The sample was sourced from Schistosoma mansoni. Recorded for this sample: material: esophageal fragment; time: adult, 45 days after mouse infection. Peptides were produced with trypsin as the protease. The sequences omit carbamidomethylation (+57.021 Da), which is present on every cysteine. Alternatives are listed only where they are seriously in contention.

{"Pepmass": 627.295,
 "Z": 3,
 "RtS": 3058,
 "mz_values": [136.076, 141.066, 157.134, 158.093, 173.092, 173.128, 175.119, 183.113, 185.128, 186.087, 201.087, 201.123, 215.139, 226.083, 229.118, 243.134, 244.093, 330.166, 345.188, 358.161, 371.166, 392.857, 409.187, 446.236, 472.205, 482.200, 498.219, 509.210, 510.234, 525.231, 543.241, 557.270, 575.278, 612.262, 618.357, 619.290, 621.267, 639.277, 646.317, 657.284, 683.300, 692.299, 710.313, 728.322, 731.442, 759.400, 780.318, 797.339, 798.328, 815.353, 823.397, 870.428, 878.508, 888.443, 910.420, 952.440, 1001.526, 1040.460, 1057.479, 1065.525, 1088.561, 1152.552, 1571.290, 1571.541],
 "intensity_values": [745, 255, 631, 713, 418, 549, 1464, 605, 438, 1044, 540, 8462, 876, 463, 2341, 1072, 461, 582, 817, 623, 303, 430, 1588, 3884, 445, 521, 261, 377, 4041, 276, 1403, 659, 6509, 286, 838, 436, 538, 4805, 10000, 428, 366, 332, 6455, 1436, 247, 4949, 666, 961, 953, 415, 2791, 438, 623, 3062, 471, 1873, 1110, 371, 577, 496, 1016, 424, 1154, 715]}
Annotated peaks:
m/z 157.134: internal-LA-CO
m/z 158.093: y1-NH3
m/z 173.092: internal-AE-CO
m/z 175.119: y1
m/z 185.128: internal-LA
m/z 186.087: internal-NA
m/z 201.087: internal-AE
m/z 201.123: a2
m/z 215.139: internal-LE-CO
m/z 226.083: internal-EN-H2O
m/z 229.118: b2
m/z 243.134: internal-LE
m/z 244.093: internal-EN
m/z 330.166: a3
m/z 345.188: y3-CH4SO
m/z 358.161: b3
m/z 371.166: internal-NANA
m/z 409.187: y3
m/z 446.236: y4-CH4SO
m/z 472.205: b4
m/z 510.234: y4
m/z 525.231: b5-H2O
m/z 543.241: b5
m/z 575.278: y5-CH4SO
m/z 621.267: y5-H2O
m/z 639.277: y5
m/z 646.317: y6-CH4SO
m/z 657.284: b6
m/z 692.299: y6-H2O
m/z 710.313: y6
m/z 728.322: b7
m/z 759.400: y7-CH4SO
m/z 797.339: b8-H2O
m/z 798.328: b8-NH3
m/z 815.353: b8
m/z 823.397: y7
m/z 888.443: y8-CH4SO
m/z 910.420: b9-H2O
m/z 952.440: y8
m/z 1001.526: y9-CH4SO
m/z 1040.460: b10-NH3
m/z 1057.479: b10
m/z 1065.525: y9
m/z 1088.561: y10-CH4SO
m/z 1152.552: y10
Candidate: DLENANASLELAETSM[Oxidation]R [99%]
Elemental formula: C75H126N22O32S
Monoisotopic mass: 1878.8629 Da
Intensity explained: 89%
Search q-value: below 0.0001
Neutral mass: 1878.863 Da